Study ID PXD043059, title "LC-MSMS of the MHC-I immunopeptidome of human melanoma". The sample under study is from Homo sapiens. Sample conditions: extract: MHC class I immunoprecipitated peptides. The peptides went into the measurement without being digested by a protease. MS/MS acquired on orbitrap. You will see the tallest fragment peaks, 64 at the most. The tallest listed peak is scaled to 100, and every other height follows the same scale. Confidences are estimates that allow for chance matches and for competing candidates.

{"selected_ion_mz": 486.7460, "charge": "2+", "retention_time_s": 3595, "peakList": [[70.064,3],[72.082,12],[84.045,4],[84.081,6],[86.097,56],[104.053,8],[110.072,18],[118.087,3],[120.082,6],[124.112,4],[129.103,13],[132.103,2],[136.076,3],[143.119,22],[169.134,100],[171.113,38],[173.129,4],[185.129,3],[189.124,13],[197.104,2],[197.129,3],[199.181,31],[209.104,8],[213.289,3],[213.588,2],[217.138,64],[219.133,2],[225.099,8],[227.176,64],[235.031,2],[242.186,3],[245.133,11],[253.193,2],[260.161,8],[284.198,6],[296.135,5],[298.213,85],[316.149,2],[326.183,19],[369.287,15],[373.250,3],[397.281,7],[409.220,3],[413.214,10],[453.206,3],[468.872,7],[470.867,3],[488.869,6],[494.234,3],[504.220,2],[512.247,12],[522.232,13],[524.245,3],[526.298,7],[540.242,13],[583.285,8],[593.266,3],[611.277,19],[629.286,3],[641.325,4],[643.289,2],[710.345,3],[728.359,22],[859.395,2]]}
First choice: LMSDLSHAV
Confidence: confident
Lower-ranked matches: none found
PTMs: none
Chemical formula: C41H69N11O14S
Calculated monoisotopic mass: 971.4746 Da
Precursor mass error: +2.9 ppm
Matched intensity: 37%
Backbone bonds with an ion: 8 of 8
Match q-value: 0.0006
Protein match: Folliculin-interacting protein 1 (FNIP1, Q8TF40)
Observed mass: 971.477 Da
Matched peaks: 118.087 [y1]; 189.124 [y2]; 326.183 [y3]; 413.214 [y4]; 526.298 [y5]; 641.325 [y6]; 728.359 [y7]; 859.395 [y8]; 245.133 [b2]; 171.113 [y2-18]; 710.345 [y7-18]; 217.138 [a2]; 296.135 [internal-SHA]; 316.149 [internal-SDL]; 409.220 [internal-LSHA]; 453.206 [internal-DLSH]; 72.082 [imm(V)]; 86.097 [imm(L/I)]; 104.053 [imm(M)]; 110.072 [imm(H)]